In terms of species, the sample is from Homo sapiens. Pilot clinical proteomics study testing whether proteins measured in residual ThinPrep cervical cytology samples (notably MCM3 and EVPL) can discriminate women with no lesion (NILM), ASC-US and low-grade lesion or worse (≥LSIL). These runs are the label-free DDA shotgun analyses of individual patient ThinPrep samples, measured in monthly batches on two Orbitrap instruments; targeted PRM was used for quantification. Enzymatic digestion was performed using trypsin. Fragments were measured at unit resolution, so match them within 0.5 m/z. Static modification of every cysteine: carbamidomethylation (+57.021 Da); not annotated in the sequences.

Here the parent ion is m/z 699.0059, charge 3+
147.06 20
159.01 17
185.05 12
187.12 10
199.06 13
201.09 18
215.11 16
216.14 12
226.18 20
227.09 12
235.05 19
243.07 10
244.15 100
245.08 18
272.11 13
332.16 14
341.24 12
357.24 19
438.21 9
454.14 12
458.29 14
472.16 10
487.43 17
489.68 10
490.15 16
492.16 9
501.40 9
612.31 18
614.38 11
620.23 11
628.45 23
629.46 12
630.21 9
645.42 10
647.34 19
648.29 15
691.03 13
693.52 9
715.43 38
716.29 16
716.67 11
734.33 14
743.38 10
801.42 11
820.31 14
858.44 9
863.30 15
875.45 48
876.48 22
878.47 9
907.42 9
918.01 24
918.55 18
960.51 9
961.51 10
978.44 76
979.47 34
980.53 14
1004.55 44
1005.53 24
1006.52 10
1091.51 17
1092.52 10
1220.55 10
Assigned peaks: y1 +K 147.06, y2 +P 244.15, y3 +I 357.24, y4 +T 458.29, y6 +GL 628.45, y7 +S 715.43, y8 +C 875.45, y8^2+ 438.21, y9 +E 1004.55, b2 +AS 159.01, b5 +SKI 487.43, b6 +C 647.34, b8 +SE 863.30, b9 +D 978.44, b9^2+ 489.68, b10 +I 1091.51, b11 +E 1220.55, b12^2+ +C 691.03, y2-18 226.18, y8-17 858.44, b7 or b13^2+ 734.33, y6 iso1 629.46, y8 iso1 876.48, b9 iso1 979.47, y9 iso1 1005.53, b10 iso1 1092.52
Possible identities: {"ASSKICSEDIECSGLTIPK": 0.99}
Mods: only the fixed ones; Formula: C86H147N23O33S2; Mass error: -0.7 ppm; Intensity explained: 58%; Protein match: Plakophilin-1 (PKP1, Q13835); Position in protein: 231-249; Species: Homo sapiens; Neutral mass: 2093.996 Da; Order not shown by the fragments: A1-S2, S3-I5, S7-E8, G14-L15